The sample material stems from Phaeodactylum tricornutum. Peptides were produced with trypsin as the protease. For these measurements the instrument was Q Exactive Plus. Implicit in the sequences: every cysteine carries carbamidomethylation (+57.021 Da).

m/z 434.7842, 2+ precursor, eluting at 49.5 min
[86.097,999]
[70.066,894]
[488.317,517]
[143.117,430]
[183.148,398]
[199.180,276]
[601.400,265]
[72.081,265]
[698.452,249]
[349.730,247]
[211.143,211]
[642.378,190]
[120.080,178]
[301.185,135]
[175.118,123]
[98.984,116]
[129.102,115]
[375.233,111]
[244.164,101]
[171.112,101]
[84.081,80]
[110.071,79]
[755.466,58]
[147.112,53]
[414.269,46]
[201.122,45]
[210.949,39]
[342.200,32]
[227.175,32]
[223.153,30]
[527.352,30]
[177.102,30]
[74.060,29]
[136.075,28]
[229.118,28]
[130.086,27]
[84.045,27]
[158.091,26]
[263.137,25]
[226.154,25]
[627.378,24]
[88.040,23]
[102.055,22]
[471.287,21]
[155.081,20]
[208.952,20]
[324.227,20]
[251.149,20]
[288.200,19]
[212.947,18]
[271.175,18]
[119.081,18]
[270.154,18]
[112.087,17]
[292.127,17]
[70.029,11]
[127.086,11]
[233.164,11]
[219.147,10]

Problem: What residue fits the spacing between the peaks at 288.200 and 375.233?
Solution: The two peaks differ by 87.033; this matches serine (S), residue mass 87.032.

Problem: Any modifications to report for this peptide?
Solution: No.

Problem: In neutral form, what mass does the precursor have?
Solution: 867.554 Da, i.e. (m/z − 1.00728) × 2.

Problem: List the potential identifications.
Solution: AVPLLSLR, 99%

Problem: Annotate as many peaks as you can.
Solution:
175.118  y1
288.200  y2
375.233  y3
488.317  y4
601.400  y5
698.452  y6
349.730  y6++
171.112  b2
158.091  y1-NH3
271.175  y2-NH3
471.287  y4-NH3
143.117  a2
183.148  PL-CO internal
199.180  LL-CO internal
201.122  LS internal
211.143  PL internal
227.175  LL internal
324.227  PLL internal
70.066  imm P
72.081  imm V
86.097  imm L/I
112.087  imm R-NH3

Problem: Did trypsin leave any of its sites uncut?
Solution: Missed cleavages: none.

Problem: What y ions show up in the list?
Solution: y1, y2, y3, y4, y5 and y6.

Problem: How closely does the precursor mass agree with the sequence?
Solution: The m/z should be 434.7844 in theory, so the error is -0.4 ppm.